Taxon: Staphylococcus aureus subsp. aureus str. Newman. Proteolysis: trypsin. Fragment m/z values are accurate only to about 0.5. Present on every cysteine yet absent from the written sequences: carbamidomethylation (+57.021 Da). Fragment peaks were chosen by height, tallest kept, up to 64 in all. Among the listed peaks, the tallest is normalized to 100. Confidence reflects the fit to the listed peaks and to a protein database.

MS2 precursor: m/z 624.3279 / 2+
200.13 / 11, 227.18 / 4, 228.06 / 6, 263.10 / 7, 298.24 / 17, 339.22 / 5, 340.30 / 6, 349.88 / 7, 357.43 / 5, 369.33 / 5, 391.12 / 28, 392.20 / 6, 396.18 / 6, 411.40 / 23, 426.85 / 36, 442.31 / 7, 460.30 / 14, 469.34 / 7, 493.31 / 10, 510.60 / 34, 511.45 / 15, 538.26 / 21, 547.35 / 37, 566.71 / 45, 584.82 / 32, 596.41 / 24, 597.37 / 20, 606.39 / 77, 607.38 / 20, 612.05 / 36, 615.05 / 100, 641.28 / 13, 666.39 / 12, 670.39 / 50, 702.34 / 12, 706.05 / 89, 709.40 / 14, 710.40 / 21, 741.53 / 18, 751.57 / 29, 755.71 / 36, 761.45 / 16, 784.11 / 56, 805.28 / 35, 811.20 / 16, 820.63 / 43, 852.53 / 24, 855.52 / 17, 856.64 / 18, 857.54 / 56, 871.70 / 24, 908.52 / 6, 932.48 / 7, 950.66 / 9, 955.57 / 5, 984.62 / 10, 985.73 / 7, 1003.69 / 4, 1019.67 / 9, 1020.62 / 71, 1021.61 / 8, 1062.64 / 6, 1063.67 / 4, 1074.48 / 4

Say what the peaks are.
615.05 parent-H2O^2
1020.62 y8
857.54 y7
391.12 b3
710.40 y6
538.26 b4
597.37 y5
761.45 b6-H2O
200.13 a2
1021.61 y8+i
469.34 y4
908.52 b7
340.30 y3
228.06 b2
392.20 b3+i

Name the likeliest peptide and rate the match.
NLYFLQENAK(+8.01)
Match probability: 99%

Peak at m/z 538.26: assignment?
The signal at m/z 538.26 corresponds to b4, namely the first 4 residues (NLYF), charge 1+.